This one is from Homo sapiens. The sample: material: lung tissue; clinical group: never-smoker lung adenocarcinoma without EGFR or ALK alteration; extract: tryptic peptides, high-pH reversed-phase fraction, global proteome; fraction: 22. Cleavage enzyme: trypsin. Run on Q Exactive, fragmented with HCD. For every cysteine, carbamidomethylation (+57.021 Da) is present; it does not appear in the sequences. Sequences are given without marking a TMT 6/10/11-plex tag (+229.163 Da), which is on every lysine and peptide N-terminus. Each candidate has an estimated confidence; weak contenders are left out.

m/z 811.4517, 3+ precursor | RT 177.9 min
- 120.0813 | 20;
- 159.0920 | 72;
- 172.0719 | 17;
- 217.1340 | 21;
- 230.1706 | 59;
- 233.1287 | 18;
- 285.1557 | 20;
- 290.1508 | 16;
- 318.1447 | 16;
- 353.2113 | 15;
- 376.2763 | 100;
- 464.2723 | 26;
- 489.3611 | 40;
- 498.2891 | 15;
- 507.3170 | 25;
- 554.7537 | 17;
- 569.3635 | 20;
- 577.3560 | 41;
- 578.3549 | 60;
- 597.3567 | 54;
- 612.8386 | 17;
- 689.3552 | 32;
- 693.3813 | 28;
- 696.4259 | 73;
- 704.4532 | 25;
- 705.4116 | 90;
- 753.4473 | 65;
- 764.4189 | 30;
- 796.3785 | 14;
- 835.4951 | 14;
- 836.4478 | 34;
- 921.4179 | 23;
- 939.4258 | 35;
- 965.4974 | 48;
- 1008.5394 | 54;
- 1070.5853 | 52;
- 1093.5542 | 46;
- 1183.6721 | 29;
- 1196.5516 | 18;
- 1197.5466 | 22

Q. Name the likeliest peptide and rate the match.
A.
1. GPNVVGPYGLLQPFADAMK (99%)

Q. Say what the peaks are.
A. immonium F = 120.0813, whole tag = 230.1706, internal GPY = 318.1447, y1 = 376.2763, b3 = 498.2891, y2 = 507.3170, a4 = 569.3635, y3 = 578.3549, b4 = 597.3567, y4 = 693.3813, b5 = 696.4259, b6 = 753.4473, y5 = 764.4189, y7 = 1008.5394, b9 = 1070.5853, b10 = 1183.6721